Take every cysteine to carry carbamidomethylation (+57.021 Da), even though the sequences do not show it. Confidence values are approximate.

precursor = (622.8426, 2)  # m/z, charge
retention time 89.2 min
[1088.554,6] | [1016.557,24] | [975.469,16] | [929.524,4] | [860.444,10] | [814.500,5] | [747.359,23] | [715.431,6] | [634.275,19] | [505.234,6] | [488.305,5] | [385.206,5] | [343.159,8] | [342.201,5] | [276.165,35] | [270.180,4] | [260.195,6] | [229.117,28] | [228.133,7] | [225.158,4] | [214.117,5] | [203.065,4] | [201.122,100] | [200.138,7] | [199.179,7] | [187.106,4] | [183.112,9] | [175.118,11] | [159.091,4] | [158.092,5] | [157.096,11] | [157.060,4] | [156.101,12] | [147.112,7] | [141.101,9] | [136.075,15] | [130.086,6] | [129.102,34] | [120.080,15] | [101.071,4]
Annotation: y1-H2O = 129.102, y1-NH3 = 130.086, y1 = 147.112, a2 = 201.122, b2 = 229.117, y2 = 260.195, internal-IDI = 342.201, internal-NID = 343.159, y4 = 488.305, y6 = 715.431, y7 = 814.500, y8 = 929.524, y9 = 1016.557
ID: DISDVNIDILK
How sure: 0.99
Matched intensity: 48% | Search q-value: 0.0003 | From protein: DAGKc domain-containing protein (Bma-cerk-1, A0A4E9FJB7) | Position in protein: 253-263 | Protein's organism: Brugia malayi | Neutral mass: 1243.671 Da | Residues the ladder does not order: D1-I2, N6-I7, D8-I9

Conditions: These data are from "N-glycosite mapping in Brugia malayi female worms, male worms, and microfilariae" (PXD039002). The sample was sourced from Brugia malayi. Conditions of this sample: material: microfilariae; time: microfilariae; treatment: PNGase F deglycosylation in 18O water; extract: total tryptic peptides (no enrichment). The proteins were cleaved with trypsin. Measured on Q Exactive (HCD).